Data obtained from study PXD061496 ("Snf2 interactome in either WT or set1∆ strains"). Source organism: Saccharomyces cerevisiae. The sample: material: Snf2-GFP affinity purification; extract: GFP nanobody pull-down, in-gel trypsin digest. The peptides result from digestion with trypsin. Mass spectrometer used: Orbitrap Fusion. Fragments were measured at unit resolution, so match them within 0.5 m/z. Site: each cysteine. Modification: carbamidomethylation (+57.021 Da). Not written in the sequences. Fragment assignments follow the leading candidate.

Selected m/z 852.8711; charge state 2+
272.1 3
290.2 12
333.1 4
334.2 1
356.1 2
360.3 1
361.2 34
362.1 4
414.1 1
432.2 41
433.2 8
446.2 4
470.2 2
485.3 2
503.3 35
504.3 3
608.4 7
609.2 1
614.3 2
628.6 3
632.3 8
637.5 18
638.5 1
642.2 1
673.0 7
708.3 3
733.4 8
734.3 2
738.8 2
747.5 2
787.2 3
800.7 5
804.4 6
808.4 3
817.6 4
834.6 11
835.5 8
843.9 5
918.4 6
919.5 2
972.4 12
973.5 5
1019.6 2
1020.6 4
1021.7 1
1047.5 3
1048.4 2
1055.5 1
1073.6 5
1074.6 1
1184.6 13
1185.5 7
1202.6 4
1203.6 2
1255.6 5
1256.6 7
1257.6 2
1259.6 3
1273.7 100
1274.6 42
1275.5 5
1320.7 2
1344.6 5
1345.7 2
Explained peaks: {"446.2": "y4", "503.3": "y5", "632.3": "y6", "733.4": "y7", "804.4": "y8", "918.4": "y9", "1047.5": "y10", "1273.7": "y12", "637.5": "y12++", "1344.6": "y13", "673.0": "y13++", "708.3": "y14++", "290.2": "b2", "361.2": "b3", "432.2": "b4", "972.4": "b9", "1073.6": "b10", "1202.6": "b11", "1259.6": "b12", "1255.6": "y12-H2O", "1256.6": "y12-NH3", "272.1": "b2-H2O", "1184.6": "b11-H2O", "333.1": "a3", "843.9": "precursor-H2O++", "362.1": "b3 M+1", "433.2": "b4 M+1", "504.3": "y5 M+1", "734.3": "y7 M+1", "919.5": "y9 M+1", "973.5": "b9 M+1", "1048.4": "y10 M+1", "1074.6": "b10 M+1", "1203.6": "b11 M+1", "1257.6": "y12-NH3 M+1", "1274.6": "y12 M+1", "1345.7": "y13 M+1"}
Matches:
  (+27.99)-FNAAPEENATEGPSDK (confidence 90%)
PTMs: formylation on the N-terminus
Chemical formula: C71H105N19O30
Precursor error: +0.1 ppm
Protein's organism: Saccharomyces cerevisiae
Stretches of unproven order: F1-N2, P5-E6, P13-K16